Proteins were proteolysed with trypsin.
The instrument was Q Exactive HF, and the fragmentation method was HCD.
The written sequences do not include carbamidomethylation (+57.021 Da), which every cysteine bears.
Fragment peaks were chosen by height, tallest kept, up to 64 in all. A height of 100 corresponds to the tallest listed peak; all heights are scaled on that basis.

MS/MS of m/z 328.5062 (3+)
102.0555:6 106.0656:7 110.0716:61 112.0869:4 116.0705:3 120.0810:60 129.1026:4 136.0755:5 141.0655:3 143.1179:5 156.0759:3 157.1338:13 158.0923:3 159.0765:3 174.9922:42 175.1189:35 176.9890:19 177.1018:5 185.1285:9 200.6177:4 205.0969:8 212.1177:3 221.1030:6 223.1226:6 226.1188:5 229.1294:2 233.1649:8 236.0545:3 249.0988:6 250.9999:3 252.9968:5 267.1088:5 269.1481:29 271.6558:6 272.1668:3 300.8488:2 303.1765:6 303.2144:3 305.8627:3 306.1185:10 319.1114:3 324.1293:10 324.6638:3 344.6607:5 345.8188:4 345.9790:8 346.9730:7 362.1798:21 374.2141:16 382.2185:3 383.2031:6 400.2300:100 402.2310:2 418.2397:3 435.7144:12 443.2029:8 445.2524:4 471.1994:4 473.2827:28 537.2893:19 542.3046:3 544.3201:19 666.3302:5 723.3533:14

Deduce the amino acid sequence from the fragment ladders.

Precursor at m/z 328.5062 and 3+, hence neutral mass 982.497 Da.

y ladder (C-terminus first), start = water + proton (19.018):
y1 175.1189: +156.1011 = R
y2 303.1765: +128.0576 = Q
y3 400.2300: +97.0535 = P
y4 537.2893: +137.0593 = H
y5 666.3302: +129.0409 = E
y6 723.3533: +57.0231 = G
Spacing between the final y ion and MH+: 260.15 = a mass that would fit F + L/I

That gives (260.15 Da)GEHPQR; these steps do not settle the rest.

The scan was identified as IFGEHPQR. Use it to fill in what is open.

- IF: calculated 260.152, observed 260.15
Peptide mass: 982.498 Da (calculated).

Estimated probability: 0.99
Fragment annotation: [(400.2300, "y3"), (110.0716, "imm H"), (120.0810, "imm F"), (175.1189, "y1"), (269.1481, "y4^2"), (362.1798, "y6^2"), (537.2893, "y4"), (723.3533, "y6"), (435.7144, "y7^2"), (324.1293, "internal GEH"), (306.1185, "internal GEH-H2O"), (233.1649, "a2"), (205.0969, "internal FG"), (383.2031, "y3-NH3"), (102.0555, "imm E"), (249.0988, "internal EH-H2O"), (303.1765, "y2"), (267.1088, "internal EH"), (177.1018, "internal FG-CO"), (226.1188, "internal PQ"), (666.3302, "y5"), (471.1994, "internal FGEH"), (200.6177, "y3^2"), (112.0869, "imm R-NH3"), (382.2185, "y3-H2O"), (158.0923, "y1-NH3"), (324.6638, "y5-H2O^2")]